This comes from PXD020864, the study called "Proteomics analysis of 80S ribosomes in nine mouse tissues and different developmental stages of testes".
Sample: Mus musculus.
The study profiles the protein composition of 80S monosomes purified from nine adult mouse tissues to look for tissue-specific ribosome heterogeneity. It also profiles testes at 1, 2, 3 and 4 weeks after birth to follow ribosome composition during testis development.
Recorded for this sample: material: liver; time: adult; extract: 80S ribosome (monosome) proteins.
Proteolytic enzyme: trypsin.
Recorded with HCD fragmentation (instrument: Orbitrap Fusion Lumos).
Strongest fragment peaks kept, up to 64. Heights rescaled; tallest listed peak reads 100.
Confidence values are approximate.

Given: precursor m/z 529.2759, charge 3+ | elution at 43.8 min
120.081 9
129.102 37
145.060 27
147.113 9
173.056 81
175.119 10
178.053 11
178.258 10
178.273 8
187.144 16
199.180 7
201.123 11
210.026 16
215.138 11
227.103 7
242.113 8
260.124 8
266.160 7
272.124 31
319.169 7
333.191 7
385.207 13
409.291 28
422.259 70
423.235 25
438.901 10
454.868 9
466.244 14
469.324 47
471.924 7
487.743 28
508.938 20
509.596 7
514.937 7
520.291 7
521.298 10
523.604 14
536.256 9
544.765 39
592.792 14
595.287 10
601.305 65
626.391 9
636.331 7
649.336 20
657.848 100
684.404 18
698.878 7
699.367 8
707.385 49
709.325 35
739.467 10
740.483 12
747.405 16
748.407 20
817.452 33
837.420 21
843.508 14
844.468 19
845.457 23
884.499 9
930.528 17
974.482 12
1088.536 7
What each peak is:
175.12  y1 +R
319.17  y3 +SG
466.24  y4 +F
595.29  y5 +E
709.33  y6 +N
837.42  y7 +K
974.48  y8 +H
487.74  y8^2
1088.54  y9 +N
544.77  y9^2
601.31  y10^2 +L
657.85  y11^2 +L
438.90  y11^3
707.39  y12^2 +V
471.92  y12^3
173.06  b1 +(carb)-E
272.12  b2 +V
385.21  b3 +L
536.26  y9-NH3^2
592.79  y10-NH3^2
649.34  y11-NH3^2
698.88  y12-NH3^2
145.06  a1
523.60  p-NH3^3
266.16  int(HK)
120.08  imm. F
Match: (carb)-EVLLNHKNEFSGR
Match confidence: probable, 90%
Other possibilities: n/a
Formula: C68H108N22O22 | Calculated mass: 1584.8009 Da | Precursor error: +3.2 ppm | Backbone bonds with an ion: 11 of 12 | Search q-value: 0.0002 | Source protein: Cytochrome P450 2E1 (Cyp2e1, Q05421) | Location: 88-100 | Taxon: Mus musculus